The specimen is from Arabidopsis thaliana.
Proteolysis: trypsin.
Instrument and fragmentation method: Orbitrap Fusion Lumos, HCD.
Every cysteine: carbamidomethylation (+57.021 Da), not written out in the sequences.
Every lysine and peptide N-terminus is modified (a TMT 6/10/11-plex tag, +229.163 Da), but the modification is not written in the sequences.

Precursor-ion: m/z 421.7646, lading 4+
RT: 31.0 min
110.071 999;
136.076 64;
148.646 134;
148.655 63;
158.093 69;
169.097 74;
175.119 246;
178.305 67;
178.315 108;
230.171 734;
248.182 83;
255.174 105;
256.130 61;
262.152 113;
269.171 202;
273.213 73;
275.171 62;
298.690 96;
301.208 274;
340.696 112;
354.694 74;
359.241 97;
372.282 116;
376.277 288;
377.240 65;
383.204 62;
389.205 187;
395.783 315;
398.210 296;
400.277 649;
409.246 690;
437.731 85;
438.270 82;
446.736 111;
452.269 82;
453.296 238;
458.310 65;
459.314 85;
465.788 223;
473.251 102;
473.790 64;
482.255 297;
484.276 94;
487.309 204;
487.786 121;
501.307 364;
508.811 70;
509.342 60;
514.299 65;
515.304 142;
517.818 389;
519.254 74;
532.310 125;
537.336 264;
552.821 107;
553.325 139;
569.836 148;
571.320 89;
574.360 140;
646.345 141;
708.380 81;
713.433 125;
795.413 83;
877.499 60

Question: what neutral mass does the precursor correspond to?
Taking the proton mass 1.00728 off the m/z and then multiplying by 4 gives 1683.029 Da.

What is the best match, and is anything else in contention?
AVHLEDGKK [0.99]

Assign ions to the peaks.
H immonium at 110.071; tag ion at 230.171; b3^2 at 269.171; a1 at 273.213; b1 at 301.208; a2 at 372.282; y1 at 376.277; y3^2 at 395.783; b2 at 400.277; y4^2 at 453.296; y5-H2O^2 at 508.811; a3 at 509.342; y5^2 at 517.818; b3 at 537.336; y6^2 at 574.360

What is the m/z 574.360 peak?
The ion y6^2 gives the peak at m/z 574.360; it corresponds to the last 6 residues (LEDGKK), charge 2+.

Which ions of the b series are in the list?
b1, b2 and b3.

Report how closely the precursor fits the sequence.
The theoretical value, m/z 421.7645, yields a relative error of +0.3 ppm.

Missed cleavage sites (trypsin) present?
1; cleavage was missed after K8.